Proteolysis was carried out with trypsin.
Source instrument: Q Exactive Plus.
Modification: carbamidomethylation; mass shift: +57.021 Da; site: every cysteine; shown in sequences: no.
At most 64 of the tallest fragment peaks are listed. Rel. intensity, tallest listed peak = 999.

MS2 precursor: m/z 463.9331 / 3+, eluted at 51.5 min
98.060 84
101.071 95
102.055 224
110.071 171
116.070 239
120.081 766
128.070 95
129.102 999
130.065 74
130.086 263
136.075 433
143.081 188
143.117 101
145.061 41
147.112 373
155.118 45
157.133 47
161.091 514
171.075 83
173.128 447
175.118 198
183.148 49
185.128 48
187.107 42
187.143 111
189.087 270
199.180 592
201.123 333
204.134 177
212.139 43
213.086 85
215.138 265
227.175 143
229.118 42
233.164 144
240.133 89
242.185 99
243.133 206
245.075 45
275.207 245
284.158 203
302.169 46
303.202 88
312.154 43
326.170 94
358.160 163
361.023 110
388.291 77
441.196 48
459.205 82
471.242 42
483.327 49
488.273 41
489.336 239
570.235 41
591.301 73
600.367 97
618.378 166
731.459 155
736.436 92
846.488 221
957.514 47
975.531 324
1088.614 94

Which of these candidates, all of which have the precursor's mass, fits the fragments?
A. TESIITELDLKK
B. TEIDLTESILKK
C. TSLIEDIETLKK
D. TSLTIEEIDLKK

Which one? C, TSLIEDIETLKK. Totals of matched b and y ions: 4 for A, 4 for B, 12 for C and 6 for D.

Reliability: firm, 99%
Explained peaks: 147.11 = y1, 275.21 = y2, 388.29 = y3, 489.34 = y4, 618.38 = y5, 731.46 = y6, 846.49 = y7, 975.53 = y8, 488.27 = y8(2+), 1088.61 = y9, 189.09 = b2, 302.17 = b3, 129.10 = y1-H2O, 130.09 = y1-NH3, 600.37 = y5-H2O, 957.51 = y8-H2O, 171.08 = b2-H2O, 284.16 = b3-H2O, 161.09 = a2, 358.16 = internal IED, 459.21 = internal DIET, 471.24 = internal LIED, 102.06 = imm E